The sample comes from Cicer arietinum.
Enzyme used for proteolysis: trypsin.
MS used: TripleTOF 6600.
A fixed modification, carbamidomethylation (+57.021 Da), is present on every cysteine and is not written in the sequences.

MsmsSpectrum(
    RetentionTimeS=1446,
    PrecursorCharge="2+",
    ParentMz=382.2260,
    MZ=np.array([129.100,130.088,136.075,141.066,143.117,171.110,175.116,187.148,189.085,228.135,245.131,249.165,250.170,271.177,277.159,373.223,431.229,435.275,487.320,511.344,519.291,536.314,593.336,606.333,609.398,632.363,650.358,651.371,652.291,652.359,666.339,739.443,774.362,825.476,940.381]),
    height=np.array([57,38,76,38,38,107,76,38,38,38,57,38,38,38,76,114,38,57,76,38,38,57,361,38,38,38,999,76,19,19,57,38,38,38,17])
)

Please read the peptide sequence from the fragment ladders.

The precursor at m/z 382.2260, charge 2+, has a neutral mass of 762.437 Da.

In the y series, reading runs from the C-terminus and begins at water plus a proton (19.018):
y1 175.116: +156.098 = R
y3 435.275: +260.159 = a gap (could be F + L/I, in either order)
y4 536.314: +101.039 = T
y5 593.336: +57.022 = G
y6 650.358: +57.022 = G
Between the last y ion and the whole peptide (MH+): 113.09 = L/I

Stepping through the b ions from the N-terminus, beginning from a proton (1.007):
b2 171.110: +170.103 = a gap (could be A + V, or G + L/I, in either order)
b3 228.135: +57.025 = G

These singly charged ions give only part of the sequence: LGGT<gap 260.159>R. Read L as L or I.

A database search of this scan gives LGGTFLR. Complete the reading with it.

Gap 260.159 -> FL (260.152)
Peptide mass: 762.439 Da (calculated).

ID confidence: 98%
Fragment assignments:
- a2+, 143.117
- b2+, 171.110
- y1+, 175.116
- b3+, 228.135
- y2-NH3+, 271.177
- precursor-H2O++, 373.223
- y3+, 435.275
- y4-NH3+, 519.291
- y4+, 536.314
- y5+, 593.336
- y6-H2O+, 632.363
- y6+, 650.358